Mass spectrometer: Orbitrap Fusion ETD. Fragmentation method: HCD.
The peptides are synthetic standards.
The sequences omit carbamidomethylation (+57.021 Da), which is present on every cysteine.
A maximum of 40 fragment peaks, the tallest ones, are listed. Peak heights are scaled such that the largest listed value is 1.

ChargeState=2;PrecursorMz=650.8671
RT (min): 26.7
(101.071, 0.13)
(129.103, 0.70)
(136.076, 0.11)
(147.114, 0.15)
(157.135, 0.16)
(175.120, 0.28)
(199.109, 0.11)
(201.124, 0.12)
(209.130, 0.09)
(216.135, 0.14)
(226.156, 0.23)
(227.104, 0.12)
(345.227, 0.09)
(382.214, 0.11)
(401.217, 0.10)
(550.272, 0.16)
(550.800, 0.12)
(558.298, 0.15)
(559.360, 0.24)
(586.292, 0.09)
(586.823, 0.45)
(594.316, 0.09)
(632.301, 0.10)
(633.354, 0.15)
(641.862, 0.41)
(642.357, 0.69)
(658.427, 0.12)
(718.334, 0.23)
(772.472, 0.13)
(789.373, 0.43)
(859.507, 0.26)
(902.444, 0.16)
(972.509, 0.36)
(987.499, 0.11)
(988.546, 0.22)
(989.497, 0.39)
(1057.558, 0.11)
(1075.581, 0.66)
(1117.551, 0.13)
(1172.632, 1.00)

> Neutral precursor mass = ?
It comes to 1299.720 Da, via (m/z − 1.00728) × 2.

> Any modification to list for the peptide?
No modification to report.

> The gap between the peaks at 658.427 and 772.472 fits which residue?
Subtraction gives 114.045, which matches the residue mass of asparagine (N) (114.043).

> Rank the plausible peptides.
{"KPSESNVTILGR": "confident"}

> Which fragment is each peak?
175.120 y1; 201.124 int(VT); 209.130 b2-NH3; 226.156 b2; 345.227 y3; 559.360 y5; 586.823 y11++; 641.862 precursor-H2O++; 642.357 precursor-NH3++; 658.427 y6; 772.472 y7; 859.507 y8; 988.546 y9; 1075.581 y10; 1172.632 y11